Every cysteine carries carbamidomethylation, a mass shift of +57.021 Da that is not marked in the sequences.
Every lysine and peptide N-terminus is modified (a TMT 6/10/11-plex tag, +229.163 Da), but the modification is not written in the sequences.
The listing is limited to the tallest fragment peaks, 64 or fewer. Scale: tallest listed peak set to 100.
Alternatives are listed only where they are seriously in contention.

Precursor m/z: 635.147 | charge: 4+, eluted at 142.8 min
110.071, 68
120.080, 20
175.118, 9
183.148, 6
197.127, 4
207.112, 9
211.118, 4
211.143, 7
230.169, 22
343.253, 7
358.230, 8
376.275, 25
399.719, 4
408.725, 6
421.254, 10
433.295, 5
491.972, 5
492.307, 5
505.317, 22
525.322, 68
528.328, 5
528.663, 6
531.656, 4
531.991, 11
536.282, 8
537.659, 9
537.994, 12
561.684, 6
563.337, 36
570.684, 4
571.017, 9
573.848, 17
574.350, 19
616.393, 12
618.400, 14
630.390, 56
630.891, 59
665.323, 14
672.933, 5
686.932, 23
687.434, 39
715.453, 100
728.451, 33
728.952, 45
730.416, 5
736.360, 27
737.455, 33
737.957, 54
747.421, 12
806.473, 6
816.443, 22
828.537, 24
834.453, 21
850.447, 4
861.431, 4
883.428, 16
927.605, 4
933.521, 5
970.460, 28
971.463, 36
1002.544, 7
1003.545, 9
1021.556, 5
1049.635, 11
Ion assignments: 376.275 (y1), 505.317 (y2), 618.400 (y3), 715.453 (y4), 358.230 (y4++), 828.537 (y5), 927.605 (y6), 1049.635 (b5), 525.322 (b5++), 573.848 (b6++), 630.390 (b7++), 686.932 (b8++), 737.455 (b9++), 537.659 (b10+++), 570.684 (b11+++), 574.350 (y8-H2O++), 687.434 (y10-H2O++), 728.451 (b9-H2O++), 630.891 (precursor-NH3++++), 183.148 (PL-CO internal), 211.143 (PL internal), 110.071 (imm(H)), 120.080 (imm(F)), 230.169 (cleaved tag), 537.994 (b10+++ 13C), 728.952 (b9-H2O++ 13C), 737.957 (b9++ 13C)
Candidate: KFSLDPLITHVLPLEK [0.99]
Modified residues: only the fixed ones | Molecular formula: C112[13C]12H204N23[15N]3O29 | Calculated mass: 2536.5601 Da | Cleavages seen: 11 of 15 | Source protein: alcohol dehydrogenase (ADH1C, A0ABI7ZWV5) | Species: Felis catus | Measured neutral mass: 2536.559 Da | Order not shown by the fragments: K1-D5
Likely co-fragmented peptide: LYGPSSVSFAEDFVR (3+), giving 175.118 (y1), 421.254 (y3), 536.282 (y4), 563.337 (b3), 665.323 (y5), 736.360 (y6), 747.421 (b5), 834.453 (b6), 883.428 (y7), 933.521 (b7), 970.460 (y8)

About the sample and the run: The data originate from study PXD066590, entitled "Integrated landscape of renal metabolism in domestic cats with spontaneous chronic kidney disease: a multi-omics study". In terms of species, the sample is from Felis catus. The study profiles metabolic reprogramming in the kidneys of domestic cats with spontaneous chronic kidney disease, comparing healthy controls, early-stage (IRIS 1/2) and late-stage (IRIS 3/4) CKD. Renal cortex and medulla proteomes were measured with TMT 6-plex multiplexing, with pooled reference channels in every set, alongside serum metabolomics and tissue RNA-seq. Conditions of this sample: material: kidney cortex. The enzyme used for digestion was trypsin. Which instrument? Orbitrap Fusion Lumos.